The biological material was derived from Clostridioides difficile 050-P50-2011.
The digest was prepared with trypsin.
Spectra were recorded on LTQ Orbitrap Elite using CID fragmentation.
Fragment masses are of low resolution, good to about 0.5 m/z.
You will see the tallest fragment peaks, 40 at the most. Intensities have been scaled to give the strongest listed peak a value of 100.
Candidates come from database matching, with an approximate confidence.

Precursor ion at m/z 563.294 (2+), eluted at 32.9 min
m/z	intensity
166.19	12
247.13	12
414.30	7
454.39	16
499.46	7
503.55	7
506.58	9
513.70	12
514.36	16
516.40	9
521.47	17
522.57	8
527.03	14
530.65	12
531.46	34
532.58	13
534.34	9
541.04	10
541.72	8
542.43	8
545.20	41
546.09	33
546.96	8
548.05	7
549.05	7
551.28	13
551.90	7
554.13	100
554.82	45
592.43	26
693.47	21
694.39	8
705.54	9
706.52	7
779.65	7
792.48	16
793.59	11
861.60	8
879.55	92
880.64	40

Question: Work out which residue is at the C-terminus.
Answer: K, that is, lysine.

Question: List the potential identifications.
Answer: VM(+15.99)SSIASSLSK
Conf.: 0.99
Other contenders: nothing close

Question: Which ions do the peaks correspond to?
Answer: 247.13: b(2); 516.40: b(5)-H2O; 521.47: y(5); 522.57: y(5) isotope; 534.34: b(5); 554.13: parent-H2O^2; 592.43: y(6); 705.54: y(7); 792.48: y(8); 861.60: y(9)-H2O; 879.55: y(9); 880.64: y(9) isotope

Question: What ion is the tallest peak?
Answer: For m/z 554.13, the assignment is parent-H2O^2: the whole peptide after loss of water.

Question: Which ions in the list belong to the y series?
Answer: y5, y6, y7, y8 and y9.